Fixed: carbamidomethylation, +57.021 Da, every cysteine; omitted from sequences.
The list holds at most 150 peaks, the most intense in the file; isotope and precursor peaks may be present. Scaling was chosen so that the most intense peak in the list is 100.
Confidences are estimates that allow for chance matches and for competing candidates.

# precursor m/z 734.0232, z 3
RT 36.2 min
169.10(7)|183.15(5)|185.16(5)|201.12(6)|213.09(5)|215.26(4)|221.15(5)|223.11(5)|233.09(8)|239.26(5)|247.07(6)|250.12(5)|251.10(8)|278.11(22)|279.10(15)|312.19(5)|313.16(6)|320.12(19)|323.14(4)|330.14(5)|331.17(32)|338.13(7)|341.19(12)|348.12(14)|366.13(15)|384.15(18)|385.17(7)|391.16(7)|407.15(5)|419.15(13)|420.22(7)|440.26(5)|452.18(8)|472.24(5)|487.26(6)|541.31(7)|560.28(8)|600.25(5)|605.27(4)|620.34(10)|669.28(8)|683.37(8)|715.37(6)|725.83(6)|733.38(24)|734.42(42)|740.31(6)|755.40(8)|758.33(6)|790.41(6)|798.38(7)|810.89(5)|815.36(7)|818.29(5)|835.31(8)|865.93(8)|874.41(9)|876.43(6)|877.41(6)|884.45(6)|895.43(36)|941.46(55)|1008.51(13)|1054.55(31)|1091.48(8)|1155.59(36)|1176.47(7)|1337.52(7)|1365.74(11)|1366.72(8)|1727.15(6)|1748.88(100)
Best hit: SSYNPDGNPLTIGEDVTVGHK 0.99
Mods: none
Molecular formula: C94H146N26O35
Calculated mass: 2199.0444 Da
Intensity explained: 49%
Cleavages seen: 11 of 20
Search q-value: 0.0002
Observed mass: 2199.048 Da
Order not fixed by the main ion series: S1-Y3, P5-N8, P9-L10, D15-V16, G19-K21
Identified fragments: 341.19: y3; 440.26: y4; 541.31: y5; 755.40: y7; 884.45: y8; 941.46: y9; 1054.55: y10; 1155.59: y11; 1365.74: y13; 683.37: y13^2; 1748.88: y17; 338.13: b3; 452.18: b4; 835.31: b8; 865.93: y17-18^2; 320.12: b3-18; 818.29: b8-17; 201.12: internal-VT; 213.09: internal-PD; 223.11: internal-SY-28; 233.09: internal-SY-18; 250.12: internal-YN-28; 251.10: internal-SY; 278.11: internal-YN; 312.19: internal-PLT; 384.15: internal-NPDG

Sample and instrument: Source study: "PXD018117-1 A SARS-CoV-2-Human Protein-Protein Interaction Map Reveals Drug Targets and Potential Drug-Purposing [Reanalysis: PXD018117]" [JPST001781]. Enzymatic digestion was performed using trypsin. Run on Q Exactive Plus.